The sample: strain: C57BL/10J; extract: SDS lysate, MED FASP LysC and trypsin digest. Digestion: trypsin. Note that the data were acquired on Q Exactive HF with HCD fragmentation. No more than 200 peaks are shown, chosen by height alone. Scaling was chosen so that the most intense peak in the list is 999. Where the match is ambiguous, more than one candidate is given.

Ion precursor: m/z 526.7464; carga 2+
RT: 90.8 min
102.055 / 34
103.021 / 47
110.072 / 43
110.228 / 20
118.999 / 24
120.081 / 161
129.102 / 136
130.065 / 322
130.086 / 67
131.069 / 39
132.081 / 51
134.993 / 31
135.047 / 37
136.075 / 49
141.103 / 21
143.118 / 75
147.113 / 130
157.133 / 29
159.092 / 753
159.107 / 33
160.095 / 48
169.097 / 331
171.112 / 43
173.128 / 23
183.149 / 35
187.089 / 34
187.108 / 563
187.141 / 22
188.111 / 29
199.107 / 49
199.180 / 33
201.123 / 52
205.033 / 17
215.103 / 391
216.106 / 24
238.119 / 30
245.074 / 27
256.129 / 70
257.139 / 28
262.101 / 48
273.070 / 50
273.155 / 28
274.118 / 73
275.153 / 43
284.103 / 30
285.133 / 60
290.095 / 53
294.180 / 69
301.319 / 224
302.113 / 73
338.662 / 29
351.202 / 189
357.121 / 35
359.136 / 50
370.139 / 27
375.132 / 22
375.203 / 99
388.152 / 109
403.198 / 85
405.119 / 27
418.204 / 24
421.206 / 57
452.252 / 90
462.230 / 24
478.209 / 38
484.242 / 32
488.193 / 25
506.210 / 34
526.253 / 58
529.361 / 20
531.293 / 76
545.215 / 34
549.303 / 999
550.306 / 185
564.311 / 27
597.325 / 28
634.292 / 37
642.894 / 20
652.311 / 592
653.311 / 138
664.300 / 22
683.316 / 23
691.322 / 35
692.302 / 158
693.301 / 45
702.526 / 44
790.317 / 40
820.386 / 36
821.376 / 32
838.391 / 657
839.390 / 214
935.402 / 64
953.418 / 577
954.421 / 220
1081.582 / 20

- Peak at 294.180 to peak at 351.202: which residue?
  Difference 57.022, in line with glycine (G) (residue mass 57.021).

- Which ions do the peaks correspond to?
  147.113 y1 +K, 294.180 y2 +F, 351.202 y3 +G, 452.252 y4 +T, 549.303 y5 +P, 275.153 y5^2, 652.311 y6 +C, 838.391 y7 +W, 953.418 y8 +D, 215.103 b2 +VD, 129.102 y1-18, 130.086 y1-17, 531.293 y5-18, 820.386 y7-18, 935.402 y8-18, 187.108 a2, 171.112 int. PT-28, 199.107 int. PT, 238.119 int. PTG-18, 256.129 int. PTG, 262.101 int. WC-28, 274.118 int. DW-28, 290.095 int. WC, 302.113 int. DW, 359.136 int. CPTG, 403.198 int. PTGF, 488.193 int. WCPT, 120.081 immonium F, 159.092 immonium W, 160.095 immonium W+i, 188.111 a2+i, 216.106 b2+i, 550.306 y5+i, 653.311 y6+i, 839.390 y7+i, 954.421 y8+i

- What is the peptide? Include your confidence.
  VDWCPTGFK [confident]